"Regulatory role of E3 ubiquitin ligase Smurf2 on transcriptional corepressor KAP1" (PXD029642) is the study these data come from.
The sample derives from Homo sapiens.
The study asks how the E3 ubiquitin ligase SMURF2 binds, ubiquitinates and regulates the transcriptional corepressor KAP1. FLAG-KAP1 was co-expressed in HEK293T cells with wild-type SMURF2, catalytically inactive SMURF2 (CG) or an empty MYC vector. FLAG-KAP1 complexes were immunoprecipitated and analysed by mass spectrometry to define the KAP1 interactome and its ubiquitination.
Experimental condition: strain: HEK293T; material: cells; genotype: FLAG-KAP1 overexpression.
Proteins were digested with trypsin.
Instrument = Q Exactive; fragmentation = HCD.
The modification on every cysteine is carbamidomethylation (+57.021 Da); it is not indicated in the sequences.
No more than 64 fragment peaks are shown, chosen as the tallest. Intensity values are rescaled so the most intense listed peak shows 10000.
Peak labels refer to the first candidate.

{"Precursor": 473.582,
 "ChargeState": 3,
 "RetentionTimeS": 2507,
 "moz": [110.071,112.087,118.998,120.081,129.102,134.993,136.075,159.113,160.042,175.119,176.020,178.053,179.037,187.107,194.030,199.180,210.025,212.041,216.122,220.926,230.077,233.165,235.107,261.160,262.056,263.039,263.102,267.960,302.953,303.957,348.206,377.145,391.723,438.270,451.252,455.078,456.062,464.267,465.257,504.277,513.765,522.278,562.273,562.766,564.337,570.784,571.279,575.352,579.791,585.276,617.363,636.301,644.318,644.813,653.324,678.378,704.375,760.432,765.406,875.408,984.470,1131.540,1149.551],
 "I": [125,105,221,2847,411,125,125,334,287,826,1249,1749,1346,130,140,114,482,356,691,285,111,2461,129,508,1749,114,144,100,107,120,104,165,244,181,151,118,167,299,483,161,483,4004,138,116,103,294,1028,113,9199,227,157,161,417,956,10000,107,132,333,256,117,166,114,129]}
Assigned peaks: 110.071: imm(H), 112.087: imm(R-NH3), 120.081: imm(F), 175.119: y1, 230.077: int(DN), 233.165: a2, 235.107: int(FS), 261.160: b2, 263.102: int(FD), 348.206: y5++, 377.145: int(FDN), 391.723: y6++, 451.252: y3-NH3, 465.257: y7++, 513.765: y8-NH3++, 522.278: y8++, 564.337: y4-NH3, 570.784: y9-H2O++, 571.279: y9-NH3++, 579.791: y9++, 644.318: y10-H2O++, 644.813: y10-NH3++, 653.324: y10++, 678.378: y5-NH3, 765.406: y6-NH3
Putative peptide: IFDNFSNLHRR (very high)
PTMs: none | Formula: C63H95N21O17 | Calculated monoisotopic mass: 1417.7215 Da | Matched intensity: 73% | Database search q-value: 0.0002 | Source protein: Zinc finger protein 195 (ZNF195, O14628) | Residues: 224-234 | Organism: Homo sapiens | Precursor neutral mass: 1417.724 Da | Stretches of unproven order: N7-R10